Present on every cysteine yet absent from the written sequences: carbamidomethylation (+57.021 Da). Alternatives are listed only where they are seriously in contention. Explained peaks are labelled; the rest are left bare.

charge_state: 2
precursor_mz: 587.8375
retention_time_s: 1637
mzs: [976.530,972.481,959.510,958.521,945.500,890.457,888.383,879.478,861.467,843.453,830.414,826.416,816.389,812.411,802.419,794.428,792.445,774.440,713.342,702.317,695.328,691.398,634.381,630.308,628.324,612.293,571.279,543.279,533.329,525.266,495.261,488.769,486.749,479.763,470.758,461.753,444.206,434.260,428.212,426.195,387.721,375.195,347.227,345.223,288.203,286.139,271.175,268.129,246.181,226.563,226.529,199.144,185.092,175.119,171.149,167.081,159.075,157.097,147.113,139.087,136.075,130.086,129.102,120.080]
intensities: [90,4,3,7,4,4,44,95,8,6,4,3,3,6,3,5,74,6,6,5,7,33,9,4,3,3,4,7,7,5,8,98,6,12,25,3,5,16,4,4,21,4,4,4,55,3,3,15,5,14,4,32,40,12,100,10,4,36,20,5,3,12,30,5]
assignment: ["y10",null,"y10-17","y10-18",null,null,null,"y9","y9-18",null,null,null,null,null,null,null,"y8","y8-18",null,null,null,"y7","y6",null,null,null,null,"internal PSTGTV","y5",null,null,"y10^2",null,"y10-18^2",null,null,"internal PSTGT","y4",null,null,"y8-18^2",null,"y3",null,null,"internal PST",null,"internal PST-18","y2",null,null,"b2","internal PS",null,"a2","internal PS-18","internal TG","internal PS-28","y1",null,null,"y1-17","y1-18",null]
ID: VVPSTGTVSTVK
Reliability: secure
Modifications: none; Chemical formula: C51H91N13O18; Backbone bonds with an ion: 10 of 11; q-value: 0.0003; Species: Fervidobacterium pennivorans; Measured neutral mass: 1173.660 Da

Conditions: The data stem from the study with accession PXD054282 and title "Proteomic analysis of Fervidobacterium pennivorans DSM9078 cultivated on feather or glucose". This one is from Fervidobacterium pennivorans DSM 9078. Experimental condition: strain: DSM 9078; genome: CP003260. The sample was digested using trypsin. Measured on Orbitrap Exploris 480.